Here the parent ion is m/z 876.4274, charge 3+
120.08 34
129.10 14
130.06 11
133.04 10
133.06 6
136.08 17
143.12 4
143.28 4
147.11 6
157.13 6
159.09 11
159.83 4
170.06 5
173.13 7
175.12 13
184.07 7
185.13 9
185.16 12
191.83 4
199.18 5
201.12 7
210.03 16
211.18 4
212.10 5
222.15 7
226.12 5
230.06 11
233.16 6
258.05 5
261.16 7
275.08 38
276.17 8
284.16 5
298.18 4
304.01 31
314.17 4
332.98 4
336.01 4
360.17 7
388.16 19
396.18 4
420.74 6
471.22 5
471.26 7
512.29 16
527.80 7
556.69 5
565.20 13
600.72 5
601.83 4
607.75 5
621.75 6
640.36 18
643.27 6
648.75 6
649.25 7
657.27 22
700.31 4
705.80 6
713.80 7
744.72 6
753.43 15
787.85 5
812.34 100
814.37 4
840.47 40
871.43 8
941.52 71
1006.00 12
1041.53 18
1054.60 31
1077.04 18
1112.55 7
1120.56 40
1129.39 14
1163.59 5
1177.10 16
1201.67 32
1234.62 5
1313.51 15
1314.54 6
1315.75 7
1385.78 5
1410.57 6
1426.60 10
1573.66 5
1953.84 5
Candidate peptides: {"C[+57.0215]NLSAASC[+57.0215]QDLALFLTSIQHVTR with a sodium ion in place of a proton (+21.982 Da) (unlocalised)": "90%"}
Species: Homo sapiens
Measured neutral mass: 2626.260 Da
Peak identities:
y8 941.52
y20^2 1120.56
y7 840.47
b2 275.08
immonium F 120.08
y10 1201.67
y9 1054.60
b3 388.16
y5 640.36
y18^2 1041.53
y19^2 1077.04
y21^2 1177.10
y4 512.29
b12 1313.51
y6 753.43
b10 1129.39
y1 175.12
y17^2 1006.00
b13 1426.60
a1 133.04
int(LA) 185.13
y2 276.17
y8^2 471.26
int(LF) 261.16
int(LS-CO) 173.13
int(LS) 201.12
y9^2 527.80
a3 360.17
y7^2 420.74
int(LF-CO) 233.16
int(LA-CO) 157.13
b2-NH3 258.05
b14 1573.66
y12 1385.78

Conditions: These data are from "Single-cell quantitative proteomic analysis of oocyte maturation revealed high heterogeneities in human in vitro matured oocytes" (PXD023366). organism=Homo sapiens. Protein cleavage by trypsin. Measured on Q Exactive HF (HCD).